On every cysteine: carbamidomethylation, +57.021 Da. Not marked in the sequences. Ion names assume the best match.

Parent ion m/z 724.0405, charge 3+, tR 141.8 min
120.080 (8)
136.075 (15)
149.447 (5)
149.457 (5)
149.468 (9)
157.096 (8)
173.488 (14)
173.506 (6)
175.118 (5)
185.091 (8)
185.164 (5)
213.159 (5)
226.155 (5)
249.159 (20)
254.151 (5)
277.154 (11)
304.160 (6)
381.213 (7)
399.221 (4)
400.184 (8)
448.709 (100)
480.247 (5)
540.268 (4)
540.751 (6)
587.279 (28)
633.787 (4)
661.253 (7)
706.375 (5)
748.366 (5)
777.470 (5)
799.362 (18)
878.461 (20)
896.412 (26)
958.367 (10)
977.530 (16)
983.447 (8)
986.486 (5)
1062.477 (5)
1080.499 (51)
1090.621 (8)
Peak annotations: int GV at 157.096, y1 at 175.118, int PS at 185.091, int VL-CO at 185.164, int VL at 213.159, int PGV at 254.151, y2 at 304.160, b4-H2O at 381.213, b4 at 399.221, y7²⁺ at 400.184, y8²⁺ at 448.709, int PDLPG at 480.247, y10²⁺ at 540.751, y5 at 587.279, b7-H2O at 706.375, y7 at 799.362, b9 at 878.461, y8 at 896.412, b10 at 977.530, y9 at 983.447, y19²⁺ at 986.486, y10-H2O at 1062.477, y10 at 1080.499, b11 at 1090.621
Rank 1: TPTVPDLPGVLPSPPDGPEER
Est. probability: 99%
Chemical formula: C96H152N24O33 | Theoretical neutral mass: 2169.0954 Da | Precursor error: +2.0 ppm | Bonds covered: 11 of 20 | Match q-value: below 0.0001 | Organism: Mus musculus | Order not fixed by the main ion series: T1-P2, T3-V4, P5-G9, P15-D16, G17-E19

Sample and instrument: The sample is from Mus musculus. Cells lysed in 4% sodium deoxycholate, reduced with DTT, alkylated with iodoacetamide, trypsin digested overnight, SDC removed by TFA precipitation, desalted on Oasis HLB µElution plate; LC-MS/MS on Orbitrap Fusion Lumos. enzyme=trypsin. Which instrument and fragmentation? Orbitrap Fusion Lumos and HCD.